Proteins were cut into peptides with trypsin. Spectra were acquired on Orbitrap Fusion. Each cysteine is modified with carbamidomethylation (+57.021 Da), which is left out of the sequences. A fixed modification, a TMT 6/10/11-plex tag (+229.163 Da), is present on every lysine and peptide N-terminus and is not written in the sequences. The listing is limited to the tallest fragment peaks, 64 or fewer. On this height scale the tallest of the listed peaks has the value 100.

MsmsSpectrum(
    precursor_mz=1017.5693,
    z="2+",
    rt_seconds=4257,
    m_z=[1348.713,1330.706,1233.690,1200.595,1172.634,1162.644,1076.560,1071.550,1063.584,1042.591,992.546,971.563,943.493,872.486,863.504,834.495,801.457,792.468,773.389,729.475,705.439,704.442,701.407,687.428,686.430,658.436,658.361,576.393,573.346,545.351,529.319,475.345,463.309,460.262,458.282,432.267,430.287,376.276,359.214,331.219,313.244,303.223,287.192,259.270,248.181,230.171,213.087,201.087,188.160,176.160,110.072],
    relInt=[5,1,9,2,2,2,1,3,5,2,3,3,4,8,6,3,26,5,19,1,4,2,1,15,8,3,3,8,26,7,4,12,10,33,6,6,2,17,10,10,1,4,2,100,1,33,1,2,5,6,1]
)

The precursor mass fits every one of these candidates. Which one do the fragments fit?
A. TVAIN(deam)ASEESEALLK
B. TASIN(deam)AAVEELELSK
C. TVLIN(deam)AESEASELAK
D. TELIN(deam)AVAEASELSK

Choice D (TELIN(deam)AVAEASELSK).

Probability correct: 0.99
Interpreted peaks: 376.28 y1+ | 463.31 y2+ | 576.39 y3+ | 705.44 y4+ | 792.47 y5+ | 863.50 y6+ | 992.55 y7+ | 1063.58 y8+ | 1162.64 y9+ | 1233.69 y10+ | 1348.71 y11+ | 331.22 b1+ | 460.26 b2+ | 573.35 b3+ | 686.43 b4+ | 801.46 b5+ | 971.56 b7+ | 1042.59 b8+ | 687.43 y4-H2O+ | 1330.71 y11-H2O+ | 303.22 a1+ | 432.27 a2+ | 545.35 a3+ | 658.44 a4+ | 201.09 int AE | 230.17 whole tag